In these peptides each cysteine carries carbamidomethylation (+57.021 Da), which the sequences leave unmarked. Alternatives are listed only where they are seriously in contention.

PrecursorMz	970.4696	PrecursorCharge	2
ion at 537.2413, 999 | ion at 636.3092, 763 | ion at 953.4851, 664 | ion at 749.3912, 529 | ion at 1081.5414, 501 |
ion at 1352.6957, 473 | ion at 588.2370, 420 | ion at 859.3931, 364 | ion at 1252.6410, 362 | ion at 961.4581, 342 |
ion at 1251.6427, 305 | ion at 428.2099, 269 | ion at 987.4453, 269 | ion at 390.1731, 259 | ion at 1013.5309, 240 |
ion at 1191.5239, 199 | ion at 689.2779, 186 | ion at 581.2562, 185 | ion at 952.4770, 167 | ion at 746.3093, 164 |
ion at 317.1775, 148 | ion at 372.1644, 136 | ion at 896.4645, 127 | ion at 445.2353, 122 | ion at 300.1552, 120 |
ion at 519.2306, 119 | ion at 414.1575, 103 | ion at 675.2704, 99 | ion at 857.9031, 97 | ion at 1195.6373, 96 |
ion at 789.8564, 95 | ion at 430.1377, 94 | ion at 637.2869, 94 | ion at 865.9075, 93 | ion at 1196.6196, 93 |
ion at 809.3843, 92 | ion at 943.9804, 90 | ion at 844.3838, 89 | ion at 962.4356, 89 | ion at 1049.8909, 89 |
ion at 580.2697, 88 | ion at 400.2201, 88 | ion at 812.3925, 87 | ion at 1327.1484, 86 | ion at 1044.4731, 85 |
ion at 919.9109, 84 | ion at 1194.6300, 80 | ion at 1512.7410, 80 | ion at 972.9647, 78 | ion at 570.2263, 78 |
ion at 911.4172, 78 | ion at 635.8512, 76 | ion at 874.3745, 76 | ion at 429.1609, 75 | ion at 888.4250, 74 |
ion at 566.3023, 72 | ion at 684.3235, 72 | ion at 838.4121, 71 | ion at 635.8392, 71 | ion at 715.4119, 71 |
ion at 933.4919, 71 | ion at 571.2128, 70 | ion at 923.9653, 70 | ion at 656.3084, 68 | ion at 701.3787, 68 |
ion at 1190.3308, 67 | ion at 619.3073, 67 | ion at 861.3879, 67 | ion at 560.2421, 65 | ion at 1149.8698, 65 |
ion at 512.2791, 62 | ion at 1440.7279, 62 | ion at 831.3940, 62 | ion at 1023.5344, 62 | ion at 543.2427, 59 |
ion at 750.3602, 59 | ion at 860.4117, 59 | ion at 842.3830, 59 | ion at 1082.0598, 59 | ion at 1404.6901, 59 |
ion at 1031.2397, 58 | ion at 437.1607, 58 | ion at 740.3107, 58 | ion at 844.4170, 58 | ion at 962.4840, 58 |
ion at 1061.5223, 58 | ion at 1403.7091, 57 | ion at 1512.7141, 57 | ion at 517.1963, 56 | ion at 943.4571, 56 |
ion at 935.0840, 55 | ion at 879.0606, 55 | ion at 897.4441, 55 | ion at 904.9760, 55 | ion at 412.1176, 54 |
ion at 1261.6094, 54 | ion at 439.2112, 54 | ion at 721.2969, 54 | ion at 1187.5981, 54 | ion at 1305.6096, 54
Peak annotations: 537.24: y(4), 636.31: y(5), 953.49: y(8), 749.39: y(6), 1081.54: y(9), 1352.70: y(12), 588.24: b(5), 859.39: b(8), 1252.64: y(11) isotope, 961.46: precursor-H2O++, 1251.64: y(11), 428.21: b(4), 987.45: b(9), 390.17: y(3), 1191.52: b(11), 689.28: b(6), 746.31: b(7), 372.16: y(3)-H2O, 896.46: y(7), 300.16: b(3), 519.23: y(4)-H2O, 1195.64: y(10) isotope, 400.22: a(4), 812.39: y(14)-NH3++, 1044.47: b(10), 1194.63: y(10), 1512.74: y(13), 570.23: b(5)-H2O, 571.21: b(5)-NH3, 831.39: a(8), 842.38: b(8)-NH3, 844.42: b(15)++, 1403.71: b(13)
Peptide matches:
1) LADQCTGLQGFLVFHSF (confidence 99%)
PTMs: only the fixed ones; Elemental formula: C89H130N22O25S; Bond coverage: 13 of 16; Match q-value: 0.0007; Measured neutral mass: 1938.925 Da; Specificity: one end was not made by the enzyme; Stretches of unproven order: L1-D3, S16-F17

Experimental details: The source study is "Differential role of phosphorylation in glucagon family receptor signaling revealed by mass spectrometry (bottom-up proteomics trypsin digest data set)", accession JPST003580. The sample is from Homo sapiens. Recorded for this sample: strain: FreeStyle 293-F; material: cells; treatment: GIP (1-42); dose: 1 µM; time: 10 min. Enzymatic digestion was performed using trypsin.